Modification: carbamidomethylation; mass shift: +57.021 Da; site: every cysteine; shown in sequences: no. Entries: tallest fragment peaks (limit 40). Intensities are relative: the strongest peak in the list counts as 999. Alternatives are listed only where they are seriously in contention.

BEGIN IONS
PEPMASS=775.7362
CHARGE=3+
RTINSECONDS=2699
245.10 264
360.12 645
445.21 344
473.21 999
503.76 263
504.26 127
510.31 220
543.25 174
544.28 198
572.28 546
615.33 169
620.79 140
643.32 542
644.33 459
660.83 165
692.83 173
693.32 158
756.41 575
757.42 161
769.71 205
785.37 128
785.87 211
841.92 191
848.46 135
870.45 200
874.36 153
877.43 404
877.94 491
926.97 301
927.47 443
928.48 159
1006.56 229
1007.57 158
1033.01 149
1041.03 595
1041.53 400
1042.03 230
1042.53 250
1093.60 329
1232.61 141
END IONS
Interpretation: PFDIVAINAGSM(+15.99)SPEQAAHLLK [high]
Formula: C103H165N27O32S
Calculated monoisotopic mass: 2324.1835 Da
Cleavages seen: 12 of 21
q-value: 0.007
Observed mass: 2324.187 Da
Fragment assignments: 245.10 -> b2, 360.12 -> b3, 445.21 -> a4, 473.21 -> b4, 503.76 -> y9++, 510.31 -> y4, 543.25 -> b11++, 544.28 -> a5, 572.28 -> b5, 615.33 -> a6, 620.79 -> y11++, 643.32 -> b6, 692.83 -> y13++, 756.41 -> b7, 757.42 -> b7 isotope, 769.71 -> precursor-H2O+++, 785.87 -> y15++, 841.92 -> y16++, 870.45 -> b8, 877.94 -> y17++, 927.47 -> y18++, 1006.56 -> y9, 1007.57 -> y9 isotope, 1041.03 -> y20++, 1093.60 -> y10, 1232.61 -> b12

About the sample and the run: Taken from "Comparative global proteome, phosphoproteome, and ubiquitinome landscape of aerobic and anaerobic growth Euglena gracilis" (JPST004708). The specimen is from Euglena gracilis. Recorded for this sample: strain: NIES-48; material: cells; treatment: anaerobic (sealed, dark, no shaking, 2 days); medium: nitrogen-free modified Cramer-Myers medium pH 3.5; extract: K-epsilon-GG ubiquitin remnant peptide enrichment; method: timsTOF HT, 60 min gradient, DDA. Digestion was done with trypsin. Fragments were measured at unit resolution, so match them within 0.5 m/z.